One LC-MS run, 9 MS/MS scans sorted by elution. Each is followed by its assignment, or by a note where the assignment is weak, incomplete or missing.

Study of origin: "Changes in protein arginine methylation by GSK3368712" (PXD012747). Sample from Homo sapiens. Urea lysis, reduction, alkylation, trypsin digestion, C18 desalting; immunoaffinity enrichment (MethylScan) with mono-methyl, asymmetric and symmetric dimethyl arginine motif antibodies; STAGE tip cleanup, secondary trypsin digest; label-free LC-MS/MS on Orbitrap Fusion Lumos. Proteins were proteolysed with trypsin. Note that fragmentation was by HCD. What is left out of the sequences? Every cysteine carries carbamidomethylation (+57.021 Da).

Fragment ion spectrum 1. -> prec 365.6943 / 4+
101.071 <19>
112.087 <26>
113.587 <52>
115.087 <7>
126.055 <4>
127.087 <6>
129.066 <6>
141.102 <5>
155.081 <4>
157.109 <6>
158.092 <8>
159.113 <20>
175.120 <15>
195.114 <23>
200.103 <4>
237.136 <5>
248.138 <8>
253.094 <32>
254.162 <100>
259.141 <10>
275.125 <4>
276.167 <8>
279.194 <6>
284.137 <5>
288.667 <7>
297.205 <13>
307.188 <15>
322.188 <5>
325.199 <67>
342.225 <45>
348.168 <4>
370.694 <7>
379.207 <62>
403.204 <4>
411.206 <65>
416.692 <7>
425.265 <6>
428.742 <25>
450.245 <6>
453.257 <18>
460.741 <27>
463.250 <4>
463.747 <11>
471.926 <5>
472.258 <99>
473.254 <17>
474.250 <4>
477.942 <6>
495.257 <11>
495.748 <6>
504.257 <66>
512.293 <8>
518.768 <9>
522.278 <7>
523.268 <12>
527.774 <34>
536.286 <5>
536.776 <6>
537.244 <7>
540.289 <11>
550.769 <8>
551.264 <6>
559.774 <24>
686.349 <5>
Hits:
#1 RPAQSVNR[Methyl]GGM[Oxidation]TR - 99%
Mods: methylation on R8 and oxidation on M11
Precursor mass error: +0.5 ppm
Share of listed intensity explained: 66%
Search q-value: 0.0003
Annotation: y1 +R at 175.120; y2 +T at 276.167; y5 +GGM[Oxidation] at 537.244; y7++ +NR[Methyl] at 411.206; y8++ +V at 460.741; y9++ +S at 504.257; b2 +RP at 254.162; b3 +A at 325.199; b4 +Q at 453.257; b5 +S at 540.289; y1-H2O at 157.109; y1-NH3 at 158.092; y2-NH3 at 259.141; y7-CH4SO++ at 379.207; y8-CH4SO++ at 428.742; y9-CH4SO++ at 472.258; y9-H2O++ at 495.257; y9-NH3++ at 495.748; y10-NH3++ at 559.774; b2-NH3 at 237.136; b3-H2O at 307.188; b5-H2O at 522.278; b5-NH3 at 523.268; a3 at 297.205; a4 at 425.265; a5 at 512.293; int. AQ at 200.103; imm Q at 101.071; imm R-NH3 at 112.087

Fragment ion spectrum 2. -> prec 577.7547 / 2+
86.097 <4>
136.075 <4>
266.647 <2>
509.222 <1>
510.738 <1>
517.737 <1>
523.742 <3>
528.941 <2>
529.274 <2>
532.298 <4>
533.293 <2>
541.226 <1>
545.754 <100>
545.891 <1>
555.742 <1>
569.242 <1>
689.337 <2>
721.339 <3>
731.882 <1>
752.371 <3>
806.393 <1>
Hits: unassigned

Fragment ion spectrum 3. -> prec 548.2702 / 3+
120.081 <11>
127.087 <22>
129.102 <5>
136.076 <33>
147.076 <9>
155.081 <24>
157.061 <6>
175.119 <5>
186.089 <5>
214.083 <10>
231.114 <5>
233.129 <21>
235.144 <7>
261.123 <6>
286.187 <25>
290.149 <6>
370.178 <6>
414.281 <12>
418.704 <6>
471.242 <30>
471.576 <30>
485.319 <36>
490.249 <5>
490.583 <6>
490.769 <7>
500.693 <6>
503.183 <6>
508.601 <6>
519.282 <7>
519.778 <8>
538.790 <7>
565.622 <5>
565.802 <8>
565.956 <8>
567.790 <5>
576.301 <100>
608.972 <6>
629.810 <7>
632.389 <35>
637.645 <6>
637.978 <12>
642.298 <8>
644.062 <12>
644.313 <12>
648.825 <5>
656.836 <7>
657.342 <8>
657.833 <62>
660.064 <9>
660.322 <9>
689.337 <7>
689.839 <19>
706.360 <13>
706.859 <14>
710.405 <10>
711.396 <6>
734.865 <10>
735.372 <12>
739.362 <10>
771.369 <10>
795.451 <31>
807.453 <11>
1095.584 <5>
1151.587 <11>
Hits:
#1 SSGPYGGGGQYFAKPR[Methyl] - 75%
#2 SSGPYGGGGQYFAK[Methyl]PR - 20%
The fragments leave the site open.
Annotation, assuming the first: y2 +PR[Methyl] at 286.187; y3 +K at 414.281; y4 +A at 485.319; y5 +F at 632.389; y6 +Y at 795.451; y8++ +GQ at 490.769; y9++ +G at 519.282; y11 +GG at 1151.587; y11++ at 576.301; y12++ +Y at 657.833; y13++ +P at 706.360; y13+++ at 471.242; y14++ +G at 734.865; y14+++ at 490.249; y11-NH3++ at 567.790; b2-H2O at 157.061; b3-H2O at 214.083; a2 at 147.076; int. GP-CO at 127.087; int. GP at 155.081; int. GQ at 186.089; int. PY-CO at 233.129; int. PY at 261.123; imm F at 120.081; imm Y at 136.076; y13+++ 13C at 471.576; y14+++ 13C at 490.583; y13++ 13C at 706.859; y14++ 13C at 735.372

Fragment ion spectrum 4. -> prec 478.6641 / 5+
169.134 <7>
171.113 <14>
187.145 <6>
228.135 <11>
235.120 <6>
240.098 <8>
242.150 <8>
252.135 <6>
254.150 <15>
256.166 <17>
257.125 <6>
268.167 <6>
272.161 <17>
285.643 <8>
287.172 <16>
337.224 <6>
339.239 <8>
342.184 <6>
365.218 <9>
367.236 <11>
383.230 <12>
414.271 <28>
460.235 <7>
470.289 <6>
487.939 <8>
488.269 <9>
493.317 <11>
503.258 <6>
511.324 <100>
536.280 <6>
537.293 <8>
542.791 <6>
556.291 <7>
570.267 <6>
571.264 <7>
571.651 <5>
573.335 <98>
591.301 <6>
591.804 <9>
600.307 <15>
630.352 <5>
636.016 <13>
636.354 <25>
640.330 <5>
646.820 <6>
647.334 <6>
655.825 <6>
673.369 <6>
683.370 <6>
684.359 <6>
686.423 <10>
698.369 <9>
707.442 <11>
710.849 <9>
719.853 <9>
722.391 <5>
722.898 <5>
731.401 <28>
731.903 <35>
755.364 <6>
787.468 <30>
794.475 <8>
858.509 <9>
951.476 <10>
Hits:
#1 GGLQQPPHLPAGPHAHSPVPPGIK - 90%
Mods: none
Precursor mass error: +1.1 ppm
Share of listed intensity explained: 38%
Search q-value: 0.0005
Annotation: y4 at 414.271; y5 +P at 511.324; y5++ at 256.166; y7 +PV at 707.442; y8 +S at 794.475; y15++ at 731.401; y15+++ at 487.939; y19+++ at 636.016; b3 +GGL at 228.135; y15-H2O++ at 722.391; y15-NH3++ at 722.898; int. PPG at 252.135; int. PGI at 268.167; int. PPGI at 365.218; y19+++ 13C at 636.354; y15++ 13C at 731.903

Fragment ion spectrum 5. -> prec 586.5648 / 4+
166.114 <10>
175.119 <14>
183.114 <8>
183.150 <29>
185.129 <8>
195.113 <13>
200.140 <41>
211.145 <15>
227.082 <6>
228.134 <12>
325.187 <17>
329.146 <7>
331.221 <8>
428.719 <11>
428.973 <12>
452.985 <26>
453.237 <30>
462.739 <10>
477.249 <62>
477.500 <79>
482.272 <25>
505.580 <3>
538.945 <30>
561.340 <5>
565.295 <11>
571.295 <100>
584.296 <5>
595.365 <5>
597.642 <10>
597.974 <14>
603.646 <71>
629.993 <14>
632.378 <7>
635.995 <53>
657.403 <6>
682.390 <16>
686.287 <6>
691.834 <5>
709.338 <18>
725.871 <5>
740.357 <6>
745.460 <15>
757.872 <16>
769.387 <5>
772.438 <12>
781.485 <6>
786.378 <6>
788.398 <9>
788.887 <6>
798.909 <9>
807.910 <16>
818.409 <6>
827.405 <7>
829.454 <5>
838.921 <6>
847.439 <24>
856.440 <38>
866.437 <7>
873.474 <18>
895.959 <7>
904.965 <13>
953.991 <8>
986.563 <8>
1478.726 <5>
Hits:
#1 NLPLPPPPPPR[Methyl]GGDLMAYDRR - 90%
Mods: methylation on R11
Precursor mass error: -0.7 ppm
Share of listed intensity explained: 49%
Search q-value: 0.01
Annotation: y1 +R at 175.119; y2 +R at 331.221; y2++ at 166.114; y7++ at 462.739; y14++ at 807.910; y14+++ at 538.945; y15++ +P at 856.440; y15+++ at 571.295; y16++ +P at 904.965; y16+++ at 603.646; y17+++ +P at 635.995; b2 +NL at 228.134; b3 +P at 325.187; b6 +LPP at 632.378; y14-H2O++ at 798.909; y15-H2O++ at 847.439; y16-H2O++ at 895.959; a2 at 200.140; int. LP-CO at 183.150; int. PP at 195.113; int. LP at 211.145

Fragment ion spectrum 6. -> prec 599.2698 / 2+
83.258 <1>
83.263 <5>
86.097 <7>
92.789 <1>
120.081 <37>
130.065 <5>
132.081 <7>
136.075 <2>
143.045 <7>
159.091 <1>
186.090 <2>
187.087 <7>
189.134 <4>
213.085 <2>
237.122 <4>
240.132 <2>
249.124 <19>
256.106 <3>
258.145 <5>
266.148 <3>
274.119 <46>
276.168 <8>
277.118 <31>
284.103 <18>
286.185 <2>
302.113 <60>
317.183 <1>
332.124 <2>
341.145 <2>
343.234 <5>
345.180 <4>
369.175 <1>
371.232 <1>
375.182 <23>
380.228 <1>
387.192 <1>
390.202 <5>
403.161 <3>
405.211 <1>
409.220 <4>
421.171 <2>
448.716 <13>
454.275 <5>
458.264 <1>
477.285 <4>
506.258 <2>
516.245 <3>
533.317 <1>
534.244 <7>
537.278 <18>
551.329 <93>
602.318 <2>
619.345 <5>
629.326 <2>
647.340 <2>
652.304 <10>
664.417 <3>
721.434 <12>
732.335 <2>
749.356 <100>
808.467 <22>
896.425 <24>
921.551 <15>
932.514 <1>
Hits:
#1 DWFPDQGYR[Methyl] - 95%
Mods: methylation on R9
Precursor mass error: -0.0 ppm
Share of listed intensity explained: 53%
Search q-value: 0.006
Annotation: y1 +R[Methyl] at 189.134; y3 +GY at 409.220; y4 +Q at 537.278; y5 +D at 652.304; y6 +P at 749.356; y6++ at 375.182; y7 +F at 896.425; y7++ at 448.716; b2 +DW at 302.113; y6-NH3 at 732.335; b2-H2O at 284.103; a2 at 274.119; int. PD at 213.085; int. PDQ at 341.145; imm F at 120.081; imm Y at 136.075; imm W at 159.091

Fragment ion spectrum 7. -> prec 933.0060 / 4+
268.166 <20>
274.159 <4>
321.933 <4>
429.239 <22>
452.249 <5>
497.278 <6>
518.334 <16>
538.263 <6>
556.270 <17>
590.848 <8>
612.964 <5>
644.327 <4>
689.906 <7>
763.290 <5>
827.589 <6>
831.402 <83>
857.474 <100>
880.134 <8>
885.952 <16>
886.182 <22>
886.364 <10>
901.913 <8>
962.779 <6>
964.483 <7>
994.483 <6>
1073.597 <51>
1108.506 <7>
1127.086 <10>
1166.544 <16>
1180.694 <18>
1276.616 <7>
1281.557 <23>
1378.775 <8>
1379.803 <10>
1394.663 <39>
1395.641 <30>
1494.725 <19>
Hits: no confident match

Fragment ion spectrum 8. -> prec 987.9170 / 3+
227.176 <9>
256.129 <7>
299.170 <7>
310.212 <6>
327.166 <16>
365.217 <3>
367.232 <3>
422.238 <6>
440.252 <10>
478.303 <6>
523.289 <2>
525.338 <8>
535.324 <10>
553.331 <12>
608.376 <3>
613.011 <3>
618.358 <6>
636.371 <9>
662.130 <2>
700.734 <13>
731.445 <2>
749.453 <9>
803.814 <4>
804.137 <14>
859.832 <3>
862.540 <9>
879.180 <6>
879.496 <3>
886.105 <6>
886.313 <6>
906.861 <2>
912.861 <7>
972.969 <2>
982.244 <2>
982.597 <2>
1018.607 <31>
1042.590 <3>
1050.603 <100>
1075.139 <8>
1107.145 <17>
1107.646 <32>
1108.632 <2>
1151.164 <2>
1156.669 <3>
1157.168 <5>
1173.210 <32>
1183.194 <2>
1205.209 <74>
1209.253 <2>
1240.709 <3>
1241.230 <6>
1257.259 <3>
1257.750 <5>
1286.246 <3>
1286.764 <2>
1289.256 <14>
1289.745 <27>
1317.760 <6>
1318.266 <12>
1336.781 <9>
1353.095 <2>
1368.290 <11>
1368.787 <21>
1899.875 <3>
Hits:
#1 IITGPAPVLPPAALR[Methyl]TPTPAGPTIM[Oxidation]PLIR - 80%
#2 IITGPAPVLPPAALRTPTPAGPTIM[Oxidation]PLIR[Methyl] - 10%
The fragments leave the site open.
Annotation, assuming the first: y20++ at 1050.603; y21++ +L at 1107.145; y22++ +V at 1156.669; y23++ +P at 1205.209; y24++ +A at 1240.709; y25++ +P at 1289.256; y26++ +G at 1317.760; y27++ +T at 1368.290; b2 +II at 227.176; b6 at 553.331; b8 +PV at 749.453; b9 +L at 862.540; y20-CH4SO++ at 1018.607; y21-CH4SO++ at 1075.139; y23-CH4SO++ at 1173.210; y25-CH4SO++ at 1257.259; b3-H2O at 310.212; b4-H2O at 367.232; b6-H2O at 535.324; b8-H2O at 731.445; a6 at 525.338; precursor-NH3+++ at 982.244; int. TGP at 256.129; int. TGPA at 327.166; int. PAPV at 365.217; int. PAPVL at 478.303; y21++ 13C at 1107.646; y22++ 13C at 1157.168; y25-CH4SO++ 13C at 1257.750; y26++ 13C at 1318.266; y27++ 13C at 1368.787

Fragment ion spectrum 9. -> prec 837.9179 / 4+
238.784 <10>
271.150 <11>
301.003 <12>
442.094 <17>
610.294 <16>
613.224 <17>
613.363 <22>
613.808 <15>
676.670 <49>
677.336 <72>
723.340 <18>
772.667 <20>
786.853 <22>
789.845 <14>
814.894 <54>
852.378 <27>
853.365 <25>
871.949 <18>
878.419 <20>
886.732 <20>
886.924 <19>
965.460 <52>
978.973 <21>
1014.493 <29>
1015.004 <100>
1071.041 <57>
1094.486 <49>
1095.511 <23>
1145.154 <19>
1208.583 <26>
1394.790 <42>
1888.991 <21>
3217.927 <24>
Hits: none found